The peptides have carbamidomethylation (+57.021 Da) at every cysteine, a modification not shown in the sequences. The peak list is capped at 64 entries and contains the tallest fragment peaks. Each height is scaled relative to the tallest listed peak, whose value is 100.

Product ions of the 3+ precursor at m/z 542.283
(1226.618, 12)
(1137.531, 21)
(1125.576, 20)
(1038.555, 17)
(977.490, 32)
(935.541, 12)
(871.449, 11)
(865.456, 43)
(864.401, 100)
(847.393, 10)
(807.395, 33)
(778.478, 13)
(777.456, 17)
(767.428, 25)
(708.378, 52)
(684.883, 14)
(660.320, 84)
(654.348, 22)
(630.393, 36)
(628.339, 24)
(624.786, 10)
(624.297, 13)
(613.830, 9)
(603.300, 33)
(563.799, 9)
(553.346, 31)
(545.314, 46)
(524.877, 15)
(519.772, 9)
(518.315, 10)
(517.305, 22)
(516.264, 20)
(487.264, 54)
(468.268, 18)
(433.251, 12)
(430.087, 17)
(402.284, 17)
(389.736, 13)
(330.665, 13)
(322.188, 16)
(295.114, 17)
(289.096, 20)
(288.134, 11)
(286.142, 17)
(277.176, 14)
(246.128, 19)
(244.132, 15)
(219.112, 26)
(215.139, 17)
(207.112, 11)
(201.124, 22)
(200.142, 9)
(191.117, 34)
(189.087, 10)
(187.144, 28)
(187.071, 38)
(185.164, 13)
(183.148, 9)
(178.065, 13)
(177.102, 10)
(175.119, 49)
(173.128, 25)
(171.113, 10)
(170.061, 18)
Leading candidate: DAVITSN[Deamidated]GVLTDKYK - likely, 80%
Precursor neutral mass: 1623.827 Da
Peak identities: 187.071 [b2], 286.142 [b3], 519.772 [y9^2+], 654.348 [y5], 767.428 [y6], 1038.555 [y9], 1125.576 [y10], 1226.618 [y11]

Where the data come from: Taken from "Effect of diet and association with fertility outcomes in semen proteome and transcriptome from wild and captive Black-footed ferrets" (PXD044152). Derived from Mustela nigripes. Semen from wild and captive black-footed ferrets kept on different diets (wild prairie dog diet, control horsemeat diet, vitamin E supplemented diet, carcass diet) was profiled by proteomics and transcriptomics to explore links between diet, captivity and fertility. For proteomics, semen from animals of the same diet group was pooled because protein amounts were small. Sample details: material: semen (pooled by diet group); method: C18 nanoLC 60 min, Orbitrap Exploris 480, data-dependent acquisition. Proteins were cut into peptides with trypsin.